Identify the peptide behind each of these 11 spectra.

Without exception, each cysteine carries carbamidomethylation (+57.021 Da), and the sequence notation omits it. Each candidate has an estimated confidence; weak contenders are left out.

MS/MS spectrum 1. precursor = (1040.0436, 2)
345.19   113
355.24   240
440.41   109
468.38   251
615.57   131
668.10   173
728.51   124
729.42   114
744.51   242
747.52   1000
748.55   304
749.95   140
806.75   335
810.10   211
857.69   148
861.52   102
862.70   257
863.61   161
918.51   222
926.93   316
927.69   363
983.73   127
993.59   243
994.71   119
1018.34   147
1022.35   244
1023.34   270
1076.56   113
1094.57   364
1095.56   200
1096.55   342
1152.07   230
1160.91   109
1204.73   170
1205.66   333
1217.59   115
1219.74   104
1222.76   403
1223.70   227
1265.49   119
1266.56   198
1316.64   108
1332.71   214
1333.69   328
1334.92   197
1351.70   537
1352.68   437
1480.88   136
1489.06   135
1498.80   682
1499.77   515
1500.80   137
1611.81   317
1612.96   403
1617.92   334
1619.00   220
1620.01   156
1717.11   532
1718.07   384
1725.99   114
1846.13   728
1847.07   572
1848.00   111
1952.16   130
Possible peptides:
#1 ILGAILFEQTMDREVESK (confidence 99%)
Precursor mass error: +0.4 ppm | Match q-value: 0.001 | Order taken from the database: G3-A4, M11-D12, R13-E14, S17-K18
Identified fragments:
| m/z | ion |
|---|---|
| 345.19 | y(3)-18 |
| 355.24 | b(4) |
| 440.41 | a(5) |
| 468.38 | b(5) |
| 728.51 | b(7) |
| 747.52 | y(6) |
| 748.55 | y(6)+i |
| 749.95 | y(12)(2+) |
| 806.75 | y(13)(2+) |
| 857.69 | b(8) |
| 926.93 | y(16)(2+) |
| 983.73 | y(17)(2+) |
| 993.59 | y(8) |
| 994.71 | y(8)+i |
| 1076.56 | y(9)-18 |
| 1094.57 | y(9) |
| 1095.56 | y(9)+i |
| 1204.73 | y(10)-18 |
| 1205.66 | y(10)-17 |
| 1222.76 | y(10) |
| 1223.70 | y(10)+i |
| 1332.71 | b(12) |
| 1351.70 | y(11) |
| 1352.68 | y(11)+i |
| 1498.80 | y(12) |
| 1499.77 | y(12)+i |
| 1611.81 | y(13) |
| 1617.92 | b(14) |
| 1619.00 | b(14)+i |
| 1717.11 | b(15) |
| 1718.07 | b(15)+i |
| 1846.13 | b(16) |
| 1847.07 | b(16)+i |

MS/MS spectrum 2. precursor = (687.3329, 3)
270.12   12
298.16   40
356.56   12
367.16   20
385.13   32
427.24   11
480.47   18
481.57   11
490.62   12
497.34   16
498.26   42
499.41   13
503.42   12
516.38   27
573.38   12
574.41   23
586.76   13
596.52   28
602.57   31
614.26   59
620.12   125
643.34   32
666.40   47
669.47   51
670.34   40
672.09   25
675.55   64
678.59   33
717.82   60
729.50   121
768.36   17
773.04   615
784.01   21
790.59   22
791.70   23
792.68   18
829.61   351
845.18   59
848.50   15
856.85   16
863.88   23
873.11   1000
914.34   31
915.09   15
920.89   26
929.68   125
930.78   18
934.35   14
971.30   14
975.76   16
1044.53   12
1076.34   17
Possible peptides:
#1 DSISISDDELESMIAHAVK (confidence 99%)
Precursor mass error: -0.5 ppm | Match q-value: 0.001 | Order taken from the database: D1-S2, D8-K19
Identified fragments:
| m/z | ion |
|---|---|
| 298.16 | b(3)-18 |
| 498.26 | b(5)-18 |
| 499.41 | b(5)-18+i |
| 516.38 | b(5) |
| 620.12 | y(17)(3+) |
| 672.09 | y(12)(2+) |
| 729.50 | y(13)(2+) |
| 773.04 | y(14)(2+) |
| 829.61 | y(15)(2+) |
| 873.11 | y(16)(2+) |
| 929.68 | y(17)(2+) |

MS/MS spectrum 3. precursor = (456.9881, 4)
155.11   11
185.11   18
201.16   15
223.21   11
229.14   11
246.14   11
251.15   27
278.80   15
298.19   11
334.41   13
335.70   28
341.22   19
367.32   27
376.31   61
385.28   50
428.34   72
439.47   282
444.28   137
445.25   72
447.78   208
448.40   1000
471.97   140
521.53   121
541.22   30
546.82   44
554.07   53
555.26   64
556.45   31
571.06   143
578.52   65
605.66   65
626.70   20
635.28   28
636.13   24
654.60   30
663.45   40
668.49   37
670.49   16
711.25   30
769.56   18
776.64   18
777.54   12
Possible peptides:
#1 EQDKNNNSKPLRPER (confidence 90%)
Precursor mass error: -0.3 ppm | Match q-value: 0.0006 | Order taken from the database: E1-K4, N5-S8, K9-P10, L11-R15
Identified fragments:
| m/z | ion |
|---|---|
| 251.15 | b(4)(2+) |
| 335.70 | y(5)(2+) |
| 439.47 | y(7)-18(2+) |
| 448.40 | y(7)(2+) |
| 578.52 | b(10)(2+) |
| 711.25 | b(6)-18 |

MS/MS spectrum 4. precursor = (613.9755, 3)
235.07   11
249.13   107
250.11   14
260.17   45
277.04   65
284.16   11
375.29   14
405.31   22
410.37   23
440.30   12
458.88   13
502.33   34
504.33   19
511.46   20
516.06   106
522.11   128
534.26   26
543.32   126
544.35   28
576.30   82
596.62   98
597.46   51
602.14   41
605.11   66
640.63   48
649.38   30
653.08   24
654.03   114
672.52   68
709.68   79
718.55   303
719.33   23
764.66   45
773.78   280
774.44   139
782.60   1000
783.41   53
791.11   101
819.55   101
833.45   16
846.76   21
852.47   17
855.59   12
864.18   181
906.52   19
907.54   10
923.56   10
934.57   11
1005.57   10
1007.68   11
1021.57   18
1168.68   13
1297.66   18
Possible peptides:
#1 LYQENGKTSFEPADLK (confidence 99%)
Precursor mass error: -0.2 ppm | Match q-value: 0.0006 | Order taken from the database: G6-T8, P12-D14, L15-K16
Identified fragments:
| m/z | ion |
|---|---|
| 249.13 | a(2) |
| 260.17 | y(2) |
| 277.04 | b(2) |
| 405.31 | b(3) |
| 410.37 | y(7)(2+) |
| 502.33 | b(9)-18(2+) |
| 511.46 | b(9)(2+) |
| 516.06 | y(14)-18(3+) or b(4)-18 |
| 522.11 | y(14)(3+) |
| 534.26 | b(4) |
| 543.32 | y(5) |
| 544.35 | y(5)+i |
| 596.62 | y(11)(2+) |
| 649.38 | b(11)(2+) |
| 654.03 | y(12)(2+) |
| 672.52 | y(6) |
| 718.55 | y(13)(2+) |
| 773.78 | y(14)-18(2+) or y(14)-17(2+) |
| 782.60 | y(14)(2+) |
| 791.11 | b(14)(2+) |
| 819.55 | y(7) |
| 864.18 | y(15)(2+) |
| 906.52 | y(8) |
| 907.54 | y(8)+i |
| 934.57 | b(8) |
| 1021.57 | b(9) |
| 1297.66 | b(11) |

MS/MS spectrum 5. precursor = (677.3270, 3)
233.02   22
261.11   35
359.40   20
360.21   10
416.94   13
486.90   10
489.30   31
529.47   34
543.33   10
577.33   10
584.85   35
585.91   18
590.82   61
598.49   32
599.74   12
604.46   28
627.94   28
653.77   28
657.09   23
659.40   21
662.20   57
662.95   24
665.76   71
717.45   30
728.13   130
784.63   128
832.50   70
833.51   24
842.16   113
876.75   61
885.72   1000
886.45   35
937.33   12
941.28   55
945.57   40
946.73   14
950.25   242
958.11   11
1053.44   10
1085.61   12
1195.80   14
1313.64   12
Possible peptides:
#1 MESDLMQHIIDLDEGKR (confidence 99%)
Precursor mass error: -0.8 ppm | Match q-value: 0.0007 | Order taken from the database: M6-Q7, H8-I9, E14-R17
Identified fragments:
| m/z | ion |
|---|---|
| 261.11 | b(2) |
| 489.30 | y(4) |
| 598.49 | y(10)(2+) |
| 604.46 | y(5) |
| 717.45 | y(6) |
| 728.13 | y(12)(2+) |
| 784.63 | y(13)(2+) |
| 832.50 | y(7) |
| 833.51 | y(7)+i |
| 842.16 | y(14)(2+) |
| 885.72 | y(15)(2+) |
| 945.57 | y(8) |
| 946.73 | y(8)+i |
| 950.25 | y(16)(2+) |
| 1085.61 | b(9) |
| 1195.80 | y(10) |
| 1313.64 | b(11) |

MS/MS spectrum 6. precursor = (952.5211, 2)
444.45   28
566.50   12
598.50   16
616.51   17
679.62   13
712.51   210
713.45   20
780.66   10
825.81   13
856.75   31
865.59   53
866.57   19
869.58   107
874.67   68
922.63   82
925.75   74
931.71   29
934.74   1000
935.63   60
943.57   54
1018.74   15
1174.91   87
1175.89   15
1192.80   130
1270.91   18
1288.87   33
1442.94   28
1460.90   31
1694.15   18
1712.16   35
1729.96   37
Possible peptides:
#1 IREVVDGYKVEGDLRR (confidence 90%)
Precursor mass error: +0.0 ppm | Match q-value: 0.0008 | Order taken from the database: I1-D6, G7-E11, G12-D13, L14-R15
Identified fragments:
| m/z | ion |
|---|---|
| 444.45 | y(3) |
| 598.50 | y(5)-18 |
| 616.51 | y(5) |
| 712.51 | b(6) |
| 713.45 | b(6)+i |
| 856.75 | b(15)-18(2+) |
| 865.59 | b(15)(2+) |
| 943.57 | precursor-18(2+) |
| 1174.91 | y(10)-18 |
| 1175.89 | y(10)-18+i |
| 1192.80 | y(10) |
| 1270.91 | b(11)-18 |
| 1288.87 | b(11) |
| 1442.94 | b(13)-18 |
| 1460.90 | b(13) |
| 1712.16 | b(15)-18 |
| 1729.96 | b(15) |

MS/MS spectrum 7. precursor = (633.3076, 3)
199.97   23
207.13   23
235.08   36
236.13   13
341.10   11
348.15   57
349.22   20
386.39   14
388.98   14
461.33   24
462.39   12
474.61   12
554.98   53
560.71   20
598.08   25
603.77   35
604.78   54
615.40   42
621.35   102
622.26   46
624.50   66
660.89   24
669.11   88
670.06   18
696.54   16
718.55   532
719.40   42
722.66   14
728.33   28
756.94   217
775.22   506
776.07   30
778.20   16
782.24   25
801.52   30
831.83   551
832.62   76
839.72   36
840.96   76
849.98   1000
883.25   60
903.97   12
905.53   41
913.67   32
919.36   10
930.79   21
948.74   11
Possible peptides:
#1 AQWGTLDEFKNEFANK (confidence 90%)
Precursor mass error: +0.2 ppm | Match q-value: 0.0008 | Order taken from the database: A1-Q2, T5-L6, D7-K16
Identified fragments:
| m/z | ion |
|---|---|
| 199.97 | b(2) |
| 461.33 | y(4)-18 |
| 621.35 | y(10)(2+) |
| 669.11 | y(11)-18(2+) |
| 728.33 | y(12)(2+) |
| 756.94 | y(13)(2+) |
| 775.22 | b(13)-18(2+) or b(13)-17(2+) |
| 849.98 | y(14)(2+) |

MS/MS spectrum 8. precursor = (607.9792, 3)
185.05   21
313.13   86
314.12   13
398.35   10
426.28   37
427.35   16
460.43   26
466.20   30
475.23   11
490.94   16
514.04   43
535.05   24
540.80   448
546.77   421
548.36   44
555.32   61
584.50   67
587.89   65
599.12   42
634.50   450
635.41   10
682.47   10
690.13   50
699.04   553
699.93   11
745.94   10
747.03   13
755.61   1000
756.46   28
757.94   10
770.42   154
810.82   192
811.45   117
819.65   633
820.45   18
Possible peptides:
#1 ALQIEGDDETFKSLQK (confidence 90%)
Precursor mass error: +0.1 ppm | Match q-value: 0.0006 | Order taken from the database: A1-L2, G6-D7, D8-K16
Identified fragments:
| m/z | ion |
|---|---|
| 185.05 | b(2) |
| 313.13 | b(3) |
| 426.28 | b(4) |
| 546.77 | y(14)(3+) |
| 548.36 | y(9)(2+) |
| 555.32 | b(5) |
| 634.50 | y(11)(2+) |
| 699.04 | y(12)(2+) |
| 755.61 | y(13)(2+) |
| 810.82 | y(14)-17(2+) or y(14)-18(2+) |
| 819.65 | y(14)(2+) |

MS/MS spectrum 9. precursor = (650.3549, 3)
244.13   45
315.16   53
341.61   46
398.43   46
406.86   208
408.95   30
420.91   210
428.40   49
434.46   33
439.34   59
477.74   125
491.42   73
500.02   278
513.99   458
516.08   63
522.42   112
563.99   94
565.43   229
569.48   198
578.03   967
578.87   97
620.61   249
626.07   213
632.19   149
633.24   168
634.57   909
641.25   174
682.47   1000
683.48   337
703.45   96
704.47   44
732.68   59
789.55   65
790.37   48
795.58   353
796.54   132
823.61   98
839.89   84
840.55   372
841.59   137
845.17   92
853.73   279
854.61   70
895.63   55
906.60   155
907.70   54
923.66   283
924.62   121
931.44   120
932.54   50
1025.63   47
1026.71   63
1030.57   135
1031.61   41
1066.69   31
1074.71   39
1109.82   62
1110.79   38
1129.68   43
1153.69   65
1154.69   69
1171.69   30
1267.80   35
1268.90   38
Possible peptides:
#1 YRLGVNHWQIPVNQPK (confidence 99%)
Precursor mass error: -0.1 ppm | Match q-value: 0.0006 | Order taken from the database: Y1-N6, P11-V12, P15-K16
Identified fragments:
| m/z | ion |
|---|---|
| 398.43 | y(7)(2+) |
| 420.91 | b(7)(2+) |
| 513.99 | b(8)(2+) |
| 578.03 | b(9)(2+) |
| 634.57 | b(10)(2+) |
| 682.47 | y(6) |
| 683.48 | y(6)+i |
| 703.45 | b(6) |
| 704.47 | b(6)+i |
| 732.68 | b(12)(2+) |
| 789.55 | b(13)(2+) |
| 795.58 | y(7) |
| 796.54 | y(7)+i |
| 823.61 | b(7)-17 |
| 840.55 | b(7) |
| 841.59 | b(7)+i |
| 853.73 | b(14)(2+) |
| 906.60 | y(8)-17 |
| 907.70 | y(8)-17+i |
| 923.66 | y(8) |
| 924.62 | y(8)+i |
| 1026.71 | b(8) |
| 1109.82 | y(9) |
| 1110.79 | y(9)+i |
| 1154.69 | b(9) |
| 1267.80 | b(10) |

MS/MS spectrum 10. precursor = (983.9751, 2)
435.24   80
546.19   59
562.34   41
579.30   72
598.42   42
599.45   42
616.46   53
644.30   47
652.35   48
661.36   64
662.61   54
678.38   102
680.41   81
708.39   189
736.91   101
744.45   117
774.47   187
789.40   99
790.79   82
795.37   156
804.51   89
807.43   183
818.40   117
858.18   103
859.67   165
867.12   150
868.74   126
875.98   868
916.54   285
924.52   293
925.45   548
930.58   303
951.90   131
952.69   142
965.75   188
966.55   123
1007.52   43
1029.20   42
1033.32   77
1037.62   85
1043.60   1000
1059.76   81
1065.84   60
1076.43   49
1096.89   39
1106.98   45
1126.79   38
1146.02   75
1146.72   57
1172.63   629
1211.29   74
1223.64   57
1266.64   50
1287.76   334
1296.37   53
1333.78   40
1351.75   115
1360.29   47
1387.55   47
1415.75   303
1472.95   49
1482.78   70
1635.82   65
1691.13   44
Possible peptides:
#1 VAVSQMKDAIEDQGYDVV (confidence 99%)
Precursor mass error: +0.1 ppm | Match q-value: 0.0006 | Order taken from the database: V1-Q5
Identified fragments:
| m/z | ion |
|---|---|
| 598.42 | b(6)-18 |
| 599.45 | b(6)-17 |
| 616.46 | b(6) |
| 680.41 | y(6) |
| 708.39 | b(13)(2+) |
| 736.91 | b(14)(2+) |
| 744.45 | b(7) |
| 795.37 | y(7) |
| 818.40 | b(15)(2+) |
| 859.67 | b(8) |
| 875.98 | b(16)(2+) |
| 924.52 | y(8) |
| 925.45 | b(17)(2+) or y(17)-18(2+) |
| 930.58 | b(9) |
| 1037.62 | y(9) |
| 1043.60 | b(10) |
| 1172.63 | b(11) |
| 1223.64 | y(11) |
| 1287.76 | b(12) |
| 1333.78 | y(12)-18 |
| 1351.75 | y(12) |
| 1415.75 | b(13) |
| 1472.95 | b(14) |
| 1482.78 | y(13) |
| 1635.82 | b(15) |

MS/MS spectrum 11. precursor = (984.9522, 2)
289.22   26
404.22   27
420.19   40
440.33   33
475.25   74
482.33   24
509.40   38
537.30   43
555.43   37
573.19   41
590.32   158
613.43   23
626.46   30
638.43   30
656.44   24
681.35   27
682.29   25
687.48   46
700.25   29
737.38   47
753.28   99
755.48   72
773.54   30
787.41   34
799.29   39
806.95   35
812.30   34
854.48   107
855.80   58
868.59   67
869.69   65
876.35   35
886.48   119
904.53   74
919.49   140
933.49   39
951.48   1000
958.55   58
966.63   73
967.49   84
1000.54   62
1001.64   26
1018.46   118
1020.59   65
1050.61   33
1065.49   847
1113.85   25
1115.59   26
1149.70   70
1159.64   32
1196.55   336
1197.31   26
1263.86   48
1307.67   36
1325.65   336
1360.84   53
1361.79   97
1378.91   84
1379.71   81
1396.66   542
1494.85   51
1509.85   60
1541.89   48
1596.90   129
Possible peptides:
#1 VSSVSIAEMNPTYDADNR (confidence 99%)
Precursor mass error: +0.2 ppm | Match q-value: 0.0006 | Order taken from the database: V1-V4, N17-R18
Identified fragments:
| m/z | ion |
|---|---|
| 289.22 | y(2) |
| 404.22 | y(3) |
| 475.25 | y(4) |
| 555.43 | b(6)-18 |
| 590.32 | y(5) |
| 626.46 | b(7)-18 |
| 753.28 | y(6) |
| 755.48 | b(8)-18 |
| 773.54 | b(8) |
| 854.48 | y(7) |
| 886.48 | b(9)-18 |
| 904.53 | b(9) |
| 933.49 | y(8)-18 |
| 951.48 | y(8) |
| 1000.54 | b(10)-18 |
| 1018.46 | b(10) |
| 1065.49 | y(9) |
| 1115.59 | b(11) |
| 1196.55 | y(10) |
| 1307.67 | y(11)-18 |
| 1325.65 | y(11) |
| 1361.79 | b(13)-18 |
| 1396.66 | y(12) |
| 1494.85 | b(14) |
| 1509.85 | y(13) |
| 1596.90 | y(14) |

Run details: The material is from Staphylococcus aureus subsp. aureus str. Newman. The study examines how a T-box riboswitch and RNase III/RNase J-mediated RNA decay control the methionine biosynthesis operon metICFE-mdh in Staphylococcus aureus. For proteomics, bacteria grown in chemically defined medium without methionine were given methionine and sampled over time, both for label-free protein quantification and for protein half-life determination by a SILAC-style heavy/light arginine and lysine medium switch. Protease used: trypsin. Fragment masses are of low resolution, good to about 0.5 m/z.